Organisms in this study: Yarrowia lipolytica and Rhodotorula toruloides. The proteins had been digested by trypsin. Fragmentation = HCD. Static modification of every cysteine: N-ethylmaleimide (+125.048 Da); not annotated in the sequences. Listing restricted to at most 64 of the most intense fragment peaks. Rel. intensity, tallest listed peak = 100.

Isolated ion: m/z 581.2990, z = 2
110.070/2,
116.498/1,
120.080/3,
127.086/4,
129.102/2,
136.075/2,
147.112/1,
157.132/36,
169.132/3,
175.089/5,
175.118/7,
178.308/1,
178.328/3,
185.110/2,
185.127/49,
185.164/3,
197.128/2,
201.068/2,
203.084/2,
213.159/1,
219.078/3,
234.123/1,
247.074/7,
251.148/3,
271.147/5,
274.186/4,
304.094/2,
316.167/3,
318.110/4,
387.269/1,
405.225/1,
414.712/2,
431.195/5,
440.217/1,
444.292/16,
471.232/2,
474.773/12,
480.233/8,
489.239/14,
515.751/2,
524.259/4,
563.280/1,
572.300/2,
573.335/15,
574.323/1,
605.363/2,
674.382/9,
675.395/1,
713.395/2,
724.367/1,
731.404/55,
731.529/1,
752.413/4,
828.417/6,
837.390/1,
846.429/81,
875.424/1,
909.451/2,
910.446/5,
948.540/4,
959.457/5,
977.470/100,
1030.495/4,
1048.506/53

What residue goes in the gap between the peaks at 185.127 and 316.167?
The difference is 131.040, which corresponds to methionine (M), residue mass 131.040.

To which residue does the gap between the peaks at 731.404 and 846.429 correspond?
The spacing of 115.025 matches aspartate (D), whose residue mass is 115.027.

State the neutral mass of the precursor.
A neutral mass of 1160.583 Da follows from (m/z − 1.00728) × 2.

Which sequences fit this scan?
- IAMDGTEGLVR, probability 99%

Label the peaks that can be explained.
157.13 is a2, 175.09 is internal AM-CO, 175.12 is y1, 185.13 is b2, 185.16 is internal LV-CO, 203.08 is internal AM, 213.16 is internal LV, 219.08 is internal MD-CO, 247.07 is internal MD, 274.19 is y2, 304.09 is internal MDG, 316.17 is b3, 318.11 is internal AMD, 387.27 is y3, 414.71 is y8-H2O 2+, 431.20 is b4, 444.29 is y4, 480.23 is y9-H2O 2+, 489.24 is y9 2+, 515.75 is y10-H2O 2+, 573.34 is y5, 674.38 is y6, 713.40 is y7-H2O, 731.40 is y7, 828.42 is y8-H2O, 846.43 is y8, 959.46 is y9-H2O, 977.47 is y9, 1030.50 is y10-H2O, 1048.51 is y10

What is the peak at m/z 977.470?
Ion y9 is the peak at m/z 977.470: the last 9 residues (MDGTEGLVR), charge 1+.